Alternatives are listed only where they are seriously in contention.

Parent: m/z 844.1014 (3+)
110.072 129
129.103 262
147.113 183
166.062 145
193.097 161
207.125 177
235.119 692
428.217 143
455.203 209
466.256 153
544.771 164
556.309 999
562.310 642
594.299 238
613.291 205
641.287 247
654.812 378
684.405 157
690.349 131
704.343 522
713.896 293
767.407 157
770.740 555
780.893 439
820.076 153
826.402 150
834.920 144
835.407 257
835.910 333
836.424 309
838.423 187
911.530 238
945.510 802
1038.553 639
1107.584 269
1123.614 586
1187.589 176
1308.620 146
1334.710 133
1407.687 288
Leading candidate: GYPHWPARVDEVPDGAVKPPTNK - fairly high
PTMs: none
Calculated mass: 2529.2765 Da
Share of listed intensity explained: 70%
Cleavages seen: 9 of 22
Protein: PC4 and SFRS1-interacting protein (Psip1, Q99JF8)
Location: 17-39
Residues the ladder does not order: G1-Y2, P3-H4, P6-E11, P13-D14, G15-V17, P19-N22
Matched peaks:
556.309 y5+
945.510 y18++
235.119 int PH
562.310 y11++
1038.553 y19++
1123.614 y11+
770.740 y21+++
704.343 b12++
654.812 b11++
1407.687 b12+
129.103 y1-H2O+
641.287 b5+
911.530 y9+
455.203 b4+
613.291 a5+
838.423 parent-NH3+++
147.113 y1+
207.125 int PH-CO
193.097 a2+
684.405 y6+
1308.620 b11+
1334.710 y13-NH3+
110.072 H immonium

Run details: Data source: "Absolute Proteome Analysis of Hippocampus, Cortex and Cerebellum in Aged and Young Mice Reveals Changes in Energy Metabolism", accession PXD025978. Source species: Mus musculus. Experimental condition: strain: C57BL/10J; extract: SDS lysate, MED FASP LysC and trypsin digest. For digestion, trypsin was used. Run on Q Exactive HF, fragmented with HCD.